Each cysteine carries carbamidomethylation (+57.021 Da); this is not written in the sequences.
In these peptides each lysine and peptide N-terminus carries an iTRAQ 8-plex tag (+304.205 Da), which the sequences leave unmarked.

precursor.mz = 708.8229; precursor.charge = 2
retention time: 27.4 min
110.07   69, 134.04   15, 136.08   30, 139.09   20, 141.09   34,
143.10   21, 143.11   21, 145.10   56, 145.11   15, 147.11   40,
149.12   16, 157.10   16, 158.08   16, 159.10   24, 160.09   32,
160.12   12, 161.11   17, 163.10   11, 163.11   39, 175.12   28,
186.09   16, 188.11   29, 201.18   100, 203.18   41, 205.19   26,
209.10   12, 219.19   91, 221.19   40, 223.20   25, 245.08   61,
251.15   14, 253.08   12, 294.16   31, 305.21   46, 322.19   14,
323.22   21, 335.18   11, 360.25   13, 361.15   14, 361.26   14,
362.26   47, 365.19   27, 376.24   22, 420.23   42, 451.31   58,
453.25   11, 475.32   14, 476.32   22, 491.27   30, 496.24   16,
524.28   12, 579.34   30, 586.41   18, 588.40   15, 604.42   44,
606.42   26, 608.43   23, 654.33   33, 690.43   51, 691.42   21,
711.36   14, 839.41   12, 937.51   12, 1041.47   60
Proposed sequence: DAYGQSDIED
Match confidence: secure
Other contenders: -
Modified residues: only the fixed ones
Formula: C52[13C]7H89N14[15N]O25
Mass error: -3.3 ppm
Share of listed intensity explained: 19%
Cleavages seen: 7 of 9
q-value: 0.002
Peak identities: 134.04 is y1; 136.08 is imm(Y); 245.08 is y2-H2O; 305.21 is cleaved tag; 420.23 is b1; 491.27 is b2; 654.33 is b3; 711.36 is b4; 839.41 is b5; 1041.47 is b7

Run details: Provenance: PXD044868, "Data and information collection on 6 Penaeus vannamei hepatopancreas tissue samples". Source species: Penaeus vannamei. Recorded for this sample: material: hepatopancreas; treatment: white spot syndrome virus infection; time: 12 h post infection. Cleaved with trypsin. Mass spectrometer: Q Exactive HF.